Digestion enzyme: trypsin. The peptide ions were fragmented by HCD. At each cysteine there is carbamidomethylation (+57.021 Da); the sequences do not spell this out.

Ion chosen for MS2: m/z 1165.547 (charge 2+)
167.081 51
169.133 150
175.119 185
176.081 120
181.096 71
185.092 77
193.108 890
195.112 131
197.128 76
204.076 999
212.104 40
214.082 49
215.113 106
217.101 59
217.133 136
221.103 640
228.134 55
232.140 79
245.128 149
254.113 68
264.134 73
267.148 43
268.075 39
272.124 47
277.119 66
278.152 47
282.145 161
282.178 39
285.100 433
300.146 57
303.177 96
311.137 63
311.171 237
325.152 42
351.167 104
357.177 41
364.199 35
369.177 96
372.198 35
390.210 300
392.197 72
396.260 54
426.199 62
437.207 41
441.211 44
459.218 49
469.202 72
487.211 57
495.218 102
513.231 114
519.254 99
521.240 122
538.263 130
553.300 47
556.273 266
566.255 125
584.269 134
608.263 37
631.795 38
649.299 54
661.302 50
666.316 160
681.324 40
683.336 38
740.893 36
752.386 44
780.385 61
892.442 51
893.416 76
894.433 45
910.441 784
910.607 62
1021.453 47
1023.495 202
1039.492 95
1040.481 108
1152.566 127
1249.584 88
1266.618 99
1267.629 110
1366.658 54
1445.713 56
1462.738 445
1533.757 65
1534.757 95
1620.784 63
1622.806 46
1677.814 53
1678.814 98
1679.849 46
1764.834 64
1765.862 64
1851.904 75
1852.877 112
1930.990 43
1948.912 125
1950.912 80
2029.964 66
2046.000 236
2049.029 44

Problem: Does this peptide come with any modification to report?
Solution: Yes, it carries oxidation on M2.

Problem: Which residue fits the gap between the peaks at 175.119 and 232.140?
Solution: The peaks are 57.021 apart, matching glycine (G) with residue mass 57.021.

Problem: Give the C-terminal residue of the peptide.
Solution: It is arginine (R).

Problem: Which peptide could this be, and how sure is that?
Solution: HM(+15.99)PPSSGSAPVNLEPFFESAGR, 0.98

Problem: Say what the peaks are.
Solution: 175.12: y_1, 232.14: y_2, 303.18: y_3, 390.21: y_4, 519.25: y_5, 666.32: y_6, 910.44: y_8, 1039.49: y_9, 1152.57: y_10, 1266.62: y_11, 683.34: y_12 2+, 1462.74: y_13, 1533.76: y_14, 1620.78: y_15, 1677.81: y_16, 1764.83: y_17, 1851.90: y_18, 1948.91: y_19, 2046.00: y_20, 1023.50: y_20 2+, 285.10: b_2, 215.11: y_2-NH3, 372.20: y_4-H2O, 649.30: y_6-NH3, 892.44: y_8-H2O, 893.42: y_8-NH3, 1249.58: y_11-NH3, 1445.71: y_13-NH3, 221.10: b_2-CH4SO, 254.11: int. PSS-H2O, 264.13: int. PPS-H2O, 272.12: int. PSS, 282.15: int. PPS, 311.17: int. PVN, 357.18: int. NLE, 369.18: int. PPSS, 392.20: int. PFF, 426.20: int. PPSSG, 487.21: int. PSSGSA, 513.23: int. PPSSGS, 521.24: int. EPFF, 553.30: int. PVNLE, 1267.63: y_11 13C, 1534.76: y_14 13C, 1678.81: y_16 13C

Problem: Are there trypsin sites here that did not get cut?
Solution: No.